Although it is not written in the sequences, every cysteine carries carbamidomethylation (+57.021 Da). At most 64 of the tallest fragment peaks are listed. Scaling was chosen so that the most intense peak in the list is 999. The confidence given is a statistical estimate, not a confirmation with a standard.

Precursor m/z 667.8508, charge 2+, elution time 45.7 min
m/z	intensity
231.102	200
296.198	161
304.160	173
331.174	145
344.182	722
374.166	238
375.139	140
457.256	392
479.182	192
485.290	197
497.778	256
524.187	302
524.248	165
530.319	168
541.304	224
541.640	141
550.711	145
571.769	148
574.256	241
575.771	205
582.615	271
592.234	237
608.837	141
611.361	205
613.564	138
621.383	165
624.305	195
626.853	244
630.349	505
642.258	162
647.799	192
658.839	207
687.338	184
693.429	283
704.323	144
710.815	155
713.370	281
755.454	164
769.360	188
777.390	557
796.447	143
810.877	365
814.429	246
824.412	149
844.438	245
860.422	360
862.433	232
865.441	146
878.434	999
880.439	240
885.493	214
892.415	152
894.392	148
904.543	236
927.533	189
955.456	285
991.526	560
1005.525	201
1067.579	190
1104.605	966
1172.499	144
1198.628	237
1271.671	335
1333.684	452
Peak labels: 304.160: y2; 630.349: y6; 777.390: y7; 878.434: y8; 991.526: y9; 1104.605: y10; 231.102: b2; 344.182: b3; 860.422: y8-18; 687.338: b6-18; 658.839: parent-18^2
Matches: {"TELLTM[Oxidation]GGIVER": "99%"}
Chemical formula: C56H99N15O20S
Intensity explained: 33%
Bonds covered: 6 of 11
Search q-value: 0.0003
Order not fixed by the main ion series: T1-E2, G7-V10, E11-R12

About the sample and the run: The digestion used trypsin. Source instrument: timsTOF Pro.